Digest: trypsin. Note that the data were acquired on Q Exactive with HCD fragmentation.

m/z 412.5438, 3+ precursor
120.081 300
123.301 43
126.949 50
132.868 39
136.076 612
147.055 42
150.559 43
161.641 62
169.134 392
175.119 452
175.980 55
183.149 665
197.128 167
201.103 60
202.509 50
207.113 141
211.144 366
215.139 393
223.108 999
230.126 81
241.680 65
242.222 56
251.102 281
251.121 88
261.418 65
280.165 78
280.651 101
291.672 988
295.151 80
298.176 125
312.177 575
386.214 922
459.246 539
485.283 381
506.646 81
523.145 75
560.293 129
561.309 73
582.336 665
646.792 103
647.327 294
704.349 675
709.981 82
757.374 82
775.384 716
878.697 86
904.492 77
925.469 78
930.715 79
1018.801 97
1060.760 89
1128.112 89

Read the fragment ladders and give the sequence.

Precursor (3+) at m/z 412.5438: neutral mass 1234.610 Da.

Here is the y series, read from the C-terminus and starting from water plus a proton (19.018):
y1 175.119: +156.101 = R
y2 312.177: +137.058 = H
y3 459.246: +147.069 = F
y4 560.293: +101.047 = T
y5 647.327: +87.034 = S
y6 704.349: +57.022 = G
y7 775.384: +71.035 = A
Delta (MH+ - last y): 460.23 = a gap, not read here

From the N-terminus, the b series, with one proton (1.007) as its origin:
b2 211.144: +210.137 = a gap, perhaps L/I + P
b3 298.176: +87.032 = S

Joining the ladders at b 298.176 and y 775.384: 163.06 = Y

Putting the steps together: {210.137}SYAGSTFHR. This is not a full sequence.

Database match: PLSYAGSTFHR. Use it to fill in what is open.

PL accounts for the 210.137 gap (calc. 210.137).
Calculated mass 1234.609 Da; observed 1234.610 Da.

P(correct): 0.99
Identified fragments: {"175.119": "y1", "312.177": "y2", "459.246": "y3", "230.126": "y3^2", "560.293": "y4", "280.651": "y4^2", "647.327": "y5", "704.349": "y6", "775.384": "y7", "211.144": "b2", "298.176": "b3", "295.151": "y2-NH3", "757.374": "y7-H2O", "280.165": "b3-H2O", "183.149": "a2", "223.108": "internal-SY-CO", "251.102": "internal-SY", "120.081": "Imm-F", "136.076": "Imm-Y"}